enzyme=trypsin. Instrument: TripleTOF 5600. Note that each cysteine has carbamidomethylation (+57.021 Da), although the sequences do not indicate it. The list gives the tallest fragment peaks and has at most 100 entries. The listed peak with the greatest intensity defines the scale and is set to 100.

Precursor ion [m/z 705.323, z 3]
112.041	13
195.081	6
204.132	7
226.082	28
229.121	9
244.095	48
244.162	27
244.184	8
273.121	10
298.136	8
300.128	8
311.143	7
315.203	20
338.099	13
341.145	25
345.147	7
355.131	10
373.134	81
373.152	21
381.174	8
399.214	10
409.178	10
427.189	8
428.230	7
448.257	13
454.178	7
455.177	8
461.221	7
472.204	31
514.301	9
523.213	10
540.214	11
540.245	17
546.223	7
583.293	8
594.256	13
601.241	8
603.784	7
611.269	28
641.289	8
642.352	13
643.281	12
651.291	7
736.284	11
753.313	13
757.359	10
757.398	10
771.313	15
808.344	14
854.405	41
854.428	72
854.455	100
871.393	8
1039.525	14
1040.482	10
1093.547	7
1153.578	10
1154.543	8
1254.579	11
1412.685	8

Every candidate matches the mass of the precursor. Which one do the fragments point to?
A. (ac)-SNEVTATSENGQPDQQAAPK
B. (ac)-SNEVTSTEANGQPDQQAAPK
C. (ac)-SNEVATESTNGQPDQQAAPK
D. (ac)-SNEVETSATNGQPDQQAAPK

Select D ((ac)-SNEVETSATNGQPDQQAAPK).

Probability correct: 99%
Identified fragments: 244.162 (y2), 315.203 (y3), 514.301 (y5), 642.352 (y6), 757.398 (y7), 854.428 (y8), 1039.525 (y10), 1153.578 (y11), 1412.685 (y14), 757.359 (y15++), 244.095 (b2), 373.134 (b3), 472.204 (b4), 601.241 (b5), 226.082 (b2-H2O), 355.131 (b3-H2O), 455.177 (b4-NH3), 771.313 (b7-H2O), 273.121 (int(TNG)), 300.128 (int(NGQ)), 341.145 (int(QPD)), 540.245 (int(PDQQA))